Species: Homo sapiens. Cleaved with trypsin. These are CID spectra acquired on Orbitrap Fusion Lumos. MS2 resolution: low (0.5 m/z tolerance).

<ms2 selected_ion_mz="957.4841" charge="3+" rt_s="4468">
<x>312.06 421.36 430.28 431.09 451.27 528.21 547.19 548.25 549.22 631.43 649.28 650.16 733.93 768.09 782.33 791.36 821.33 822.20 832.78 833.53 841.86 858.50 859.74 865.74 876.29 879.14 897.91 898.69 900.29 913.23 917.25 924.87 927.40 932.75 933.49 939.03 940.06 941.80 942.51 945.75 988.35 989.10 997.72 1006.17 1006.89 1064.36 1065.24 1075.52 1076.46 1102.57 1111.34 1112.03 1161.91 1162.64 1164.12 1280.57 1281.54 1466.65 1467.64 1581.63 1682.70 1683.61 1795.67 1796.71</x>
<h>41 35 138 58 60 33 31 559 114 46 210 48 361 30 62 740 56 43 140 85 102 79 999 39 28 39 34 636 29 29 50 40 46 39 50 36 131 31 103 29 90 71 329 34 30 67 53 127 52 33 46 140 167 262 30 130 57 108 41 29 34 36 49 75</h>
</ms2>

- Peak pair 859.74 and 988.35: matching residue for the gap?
  Peak-to-peak difference 128.61; matches glutamate (E), residue mass 129.04.

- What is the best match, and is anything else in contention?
    [TMTpro]-C[Carbamidomethyl]ENLGGESEWSEISEPITPK[TMTpro] (99%)

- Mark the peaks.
  - 451.27: y1
- 548.25: y2
- 649.28: y3
- 859.74: y5
- 430.28: y5++
- 988.35: y6
- 1075.52: y7
- 821.33: b4
- 1064.36: b7
- 1280.57: b9
- 1466.65: b10
- 733.93: b10++
- 1682.70: b12
- 841.86: b12++
- 1795.67: b13
- 898.69: b13++
- 941.80: b14++
- 1111.34: b17++
- 1161.91: b18++
- 631.43: y3-H2O
- 917.25: b6-H2O
- 832.78: b12-H2O++
- 997.72: b15-H2O++
- 1102.57: b17-H2O++
- 549.22: y2 isotope
- 650.16: y3 isotope
- 1065.24: b7 isotope
- 1076.46: y7 isotope
- 1281.54: b9 isotope
- 1467.64: b10 isotope
- 1683.61: b12 isotope